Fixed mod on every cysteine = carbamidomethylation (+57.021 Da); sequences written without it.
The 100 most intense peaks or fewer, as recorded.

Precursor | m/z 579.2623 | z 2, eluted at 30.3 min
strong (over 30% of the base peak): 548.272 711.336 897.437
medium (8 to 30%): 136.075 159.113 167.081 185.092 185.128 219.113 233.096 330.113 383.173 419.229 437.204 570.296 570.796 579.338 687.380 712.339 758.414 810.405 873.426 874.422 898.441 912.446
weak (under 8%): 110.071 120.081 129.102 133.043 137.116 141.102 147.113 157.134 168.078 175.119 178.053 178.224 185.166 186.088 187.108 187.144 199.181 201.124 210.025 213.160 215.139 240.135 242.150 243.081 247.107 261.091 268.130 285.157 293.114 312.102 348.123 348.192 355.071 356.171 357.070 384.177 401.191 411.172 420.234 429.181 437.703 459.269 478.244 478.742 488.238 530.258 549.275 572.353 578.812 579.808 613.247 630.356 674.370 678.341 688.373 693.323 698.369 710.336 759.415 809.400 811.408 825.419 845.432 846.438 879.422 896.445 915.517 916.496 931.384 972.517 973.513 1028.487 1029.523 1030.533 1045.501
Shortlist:
#1 EMSVYEAYR[Label:13C(6)15N(4)] (firm, 99%)
PTMs: a heavy SILAC label on R9; Chemical formula: C44[13C]6H74N8[15N]4O17S; Share of listed intensity explained: 50%; Bonds covered: 8 of 8; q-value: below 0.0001; From protein: Plectin (PLEC, Q15149); Position in protein: 4288-4296; Observed mass: 1156.510 Da
Ion assignments:
mz,ion
136.075,imm Y
159.113,internal SV-CO
185.128,y1+
187.108,internal SV
233.096,a2+
243.081,b2-H2O+
261.091,b2+
293.114,internal YE
330.113,b3-H2O+
348.123,b3+
348.192,y2+
356.171,y5++
419.229,y3+
420.234,y3+ isotope
429.181,b4-H2O+
530.258,y4-H2O+
548.272,y4+
549.275,y4+ isotope
693.323,y5-H2O+
711.336,y5+
712.339,y5+ isotope
810.405,y6+
811.408,y6+ isotope
879.422,y7-H2O+
897.437,y7+
898.441,y7+ isotope
1028.487,y8+

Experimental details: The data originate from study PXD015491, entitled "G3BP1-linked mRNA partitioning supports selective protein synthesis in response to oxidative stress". The sample analysed here came from Homo sapiens. Experimental condition: strain: PC-3; material: cells; extract: streptavidin pull-down of APEX-biotinylated proteins; silac mix: light empty-vector APEX control and heavy APEX-G3BP1. Cleaved with trypsin. Mass spectrometer: Orbitrap Fusion Lumos. Fragmentation method: HCD.